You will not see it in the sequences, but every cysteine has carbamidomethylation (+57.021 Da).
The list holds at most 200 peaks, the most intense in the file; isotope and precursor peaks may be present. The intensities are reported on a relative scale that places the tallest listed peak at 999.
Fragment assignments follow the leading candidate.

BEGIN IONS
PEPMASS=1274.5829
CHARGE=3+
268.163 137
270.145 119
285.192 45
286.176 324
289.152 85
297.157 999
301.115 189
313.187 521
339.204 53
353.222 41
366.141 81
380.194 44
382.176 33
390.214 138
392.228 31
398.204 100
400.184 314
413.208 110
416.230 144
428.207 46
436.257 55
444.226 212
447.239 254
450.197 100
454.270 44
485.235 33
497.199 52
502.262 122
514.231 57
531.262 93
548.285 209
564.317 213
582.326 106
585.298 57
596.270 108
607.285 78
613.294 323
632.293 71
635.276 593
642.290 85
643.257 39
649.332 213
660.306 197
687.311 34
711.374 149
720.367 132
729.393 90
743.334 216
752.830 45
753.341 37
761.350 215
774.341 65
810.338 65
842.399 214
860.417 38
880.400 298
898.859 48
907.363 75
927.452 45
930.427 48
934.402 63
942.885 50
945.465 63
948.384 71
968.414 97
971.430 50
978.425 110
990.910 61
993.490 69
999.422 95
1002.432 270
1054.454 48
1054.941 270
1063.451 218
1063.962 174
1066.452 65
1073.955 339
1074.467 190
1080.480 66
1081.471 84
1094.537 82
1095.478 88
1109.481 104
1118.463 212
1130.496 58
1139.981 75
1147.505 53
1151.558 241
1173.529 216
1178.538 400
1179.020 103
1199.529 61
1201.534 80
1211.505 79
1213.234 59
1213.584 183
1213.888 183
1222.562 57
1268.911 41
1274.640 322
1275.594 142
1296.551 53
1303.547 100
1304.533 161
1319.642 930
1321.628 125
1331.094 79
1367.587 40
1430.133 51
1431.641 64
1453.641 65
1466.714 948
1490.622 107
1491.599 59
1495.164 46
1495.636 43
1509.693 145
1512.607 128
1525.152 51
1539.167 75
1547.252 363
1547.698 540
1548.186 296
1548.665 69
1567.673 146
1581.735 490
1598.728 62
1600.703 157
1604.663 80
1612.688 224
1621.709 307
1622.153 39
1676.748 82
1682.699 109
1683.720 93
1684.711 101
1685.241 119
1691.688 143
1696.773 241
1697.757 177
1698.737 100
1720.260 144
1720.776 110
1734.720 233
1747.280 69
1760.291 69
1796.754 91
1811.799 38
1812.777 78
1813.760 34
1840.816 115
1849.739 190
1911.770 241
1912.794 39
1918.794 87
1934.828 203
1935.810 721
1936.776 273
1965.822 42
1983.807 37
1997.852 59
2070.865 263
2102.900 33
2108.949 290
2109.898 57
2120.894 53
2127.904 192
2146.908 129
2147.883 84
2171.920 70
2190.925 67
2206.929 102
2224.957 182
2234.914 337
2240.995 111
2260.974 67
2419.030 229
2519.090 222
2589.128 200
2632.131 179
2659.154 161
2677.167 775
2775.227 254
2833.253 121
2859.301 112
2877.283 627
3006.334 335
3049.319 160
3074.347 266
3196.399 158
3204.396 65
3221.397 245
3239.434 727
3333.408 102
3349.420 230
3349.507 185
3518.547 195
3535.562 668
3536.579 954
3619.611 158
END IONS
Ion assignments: 390.214 y3; 447.239 y4; 548.285 y5; 649.332 y6; 720.367 y7; 880.400 y8; 993.490 y9; 1094.537 y10; 1151.558 y11; 1319.642 y13; 1466.714 y14; 1581.735 y15; 1696.773 y16; 1849.739 y17; 2146.908 y20; 1073.955 y20++; 1130.496 y21++; 2519.090 y23; 2677.167 y25; 2877.283 y27; 3006.334 y28; 1720.260 y32++; 286.176 b3; 454.270 b5; 582.326 b6; 729.393 b7; 945.465 b9; 2240.995 b21; 531.262 y5-NH3; 2659.154 y25-H2O; 1430.133 y27-H2O++; 1495.164 y28-NH3++; 3518.547 y33-H2O; 1760.291 y33-NH3++; 3619.611 y34-H2O; 268.163 b3-H2O; 436.257 b5-H2O; 564.317 b6-H2O; 927.452 b9-H2O; 2108.949 b20-NH3; 1268.911 prec-NH3+++; 270.145 ATP internal; 297.157 PAQ internal; 398.204 TPAQ internal; 444.226 PAQF internal; 1720.776 y32++ isotope
Potential peptides: {"LATPAQFSETVSAVCLPTVDDDFPAGTLCATTGWGK with a calcium ion in place of two protons (+37.947 Da); the site is not settled": 0.90}
Species: Mus musculus

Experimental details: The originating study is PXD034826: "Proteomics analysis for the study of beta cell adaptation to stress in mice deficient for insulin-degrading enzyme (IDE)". Organism: Mus musculus. Experimental condition: strain: NOD; material: pancreatic islets. Enzyme: trypsin. Instrument = timsTOF. Fragment peaks have been charge-reduced to 1+ wherever their charge could be determined.